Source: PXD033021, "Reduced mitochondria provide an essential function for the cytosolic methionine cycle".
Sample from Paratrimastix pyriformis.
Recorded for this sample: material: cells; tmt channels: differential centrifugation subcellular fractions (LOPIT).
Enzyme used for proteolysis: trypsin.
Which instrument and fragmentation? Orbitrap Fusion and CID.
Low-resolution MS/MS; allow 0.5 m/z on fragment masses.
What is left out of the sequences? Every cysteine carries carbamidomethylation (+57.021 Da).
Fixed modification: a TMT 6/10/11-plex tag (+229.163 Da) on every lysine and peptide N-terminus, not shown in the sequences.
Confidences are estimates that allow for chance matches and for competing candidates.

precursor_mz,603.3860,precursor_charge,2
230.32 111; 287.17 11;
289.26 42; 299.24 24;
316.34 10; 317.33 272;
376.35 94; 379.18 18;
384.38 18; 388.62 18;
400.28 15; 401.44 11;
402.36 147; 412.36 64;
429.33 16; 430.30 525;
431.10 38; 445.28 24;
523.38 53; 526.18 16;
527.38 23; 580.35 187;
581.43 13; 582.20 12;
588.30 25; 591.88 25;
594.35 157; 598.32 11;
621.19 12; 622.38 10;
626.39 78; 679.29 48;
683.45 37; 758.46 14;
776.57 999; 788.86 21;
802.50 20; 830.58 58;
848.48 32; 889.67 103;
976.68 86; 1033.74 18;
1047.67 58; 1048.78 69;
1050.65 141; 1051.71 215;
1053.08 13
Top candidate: SLPVGFK
Match probability: 0.99
Theoretical neutral mass: 1204.7585 Da
Precursor error: -0.9 ppm
Explained intensity: 72%
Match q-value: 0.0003
From protein: ATP-dependent rRNA helicase RRP3 (PAPYR_2533, A0ABQ8URX5)
Protein positions: 56-62
Observed mass: 1204.757 Da
Order taken from the database: none
Fragment matches: a1 = 289.26, b1 = 317.33, y1 = 376.35, a2 = 402.36, b2-H2O = 412.36, b2 = 430.30, y6++ = 445.28, y2 = 523.38, b3 = 527.38, y3 = 580.35, y3 M+1 = 581.43, p-H2O++ = 594.35, b4 = 626.39, b5 = 683.45, y5 = 776.57, b6 = 830.58, y6 = 889.67